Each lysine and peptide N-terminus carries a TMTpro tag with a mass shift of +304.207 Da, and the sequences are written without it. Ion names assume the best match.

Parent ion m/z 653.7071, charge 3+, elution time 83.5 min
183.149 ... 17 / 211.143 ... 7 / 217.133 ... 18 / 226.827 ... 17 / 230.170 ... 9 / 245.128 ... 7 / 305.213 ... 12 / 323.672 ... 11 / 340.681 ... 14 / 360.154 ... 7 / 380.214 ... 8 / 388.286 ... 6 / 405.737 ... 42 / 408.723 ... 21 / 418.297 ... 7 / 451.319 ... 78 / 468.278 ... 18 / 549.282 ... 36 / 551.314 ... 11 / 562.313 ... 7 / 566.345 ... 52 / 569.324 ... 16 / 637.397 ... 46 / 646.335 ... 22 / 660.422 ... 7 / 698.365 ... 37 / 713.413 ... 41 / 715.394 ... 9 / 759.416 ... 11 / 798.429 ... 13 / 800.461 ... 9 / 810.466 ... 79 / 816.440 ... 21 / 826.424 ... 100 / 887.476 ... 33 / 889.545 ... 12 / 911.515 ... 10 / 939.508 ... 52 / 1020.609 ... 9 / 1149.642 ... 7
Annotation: y(1) at 451.319, y(2) at 566.345, y(3) at 713.413, y(4) at 810.466, y(4)++ at 405.737, y(6) at 1020.609, b(1) at 468.278, b(2) at 569.324, b(3) at 698.365, b(4) at 826.424, b(5) at 939.508, b(7) at 1149.642, b(2)-H2O at 551.314, a(4) at 798.429, a(5) at 911.515, internal LP-CO at 183.149, internal LP at 211.143, internal PF-CO at 217.133, internal PF at 245.128, internal PFD at 360.154, intact tag at 305.213
Ranking: {"YTEQLPLPFDK": "99%"}
Modifications: only the fixed ones | Formula: C80[13C]14H145N15[15N]4O25 | Calculated mass: 1958.1010 Da | Error: -0.8 ppm | Matched intensity: 67% | From protein: D-alanyl-D-alanine carboxypeptidase (Bd3459, Q6MHT0) | Residues whose order the peaks leave open: P6-L7

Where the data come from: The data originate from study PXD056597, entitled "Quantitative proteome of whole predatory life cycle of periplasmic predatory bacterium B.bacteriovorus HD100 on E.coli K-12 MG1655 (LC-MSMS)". The biological source of the sample is Bdellovibrio bacteriovorus HD100. The sample: strain: HD100 and K-12 MG1655; material: cell pellet; genotype: wild type; medium: Ca/HEPES buffer. Cleavage enzyme: trypsin. The instrument used was Orbitrap Fusion Lumos.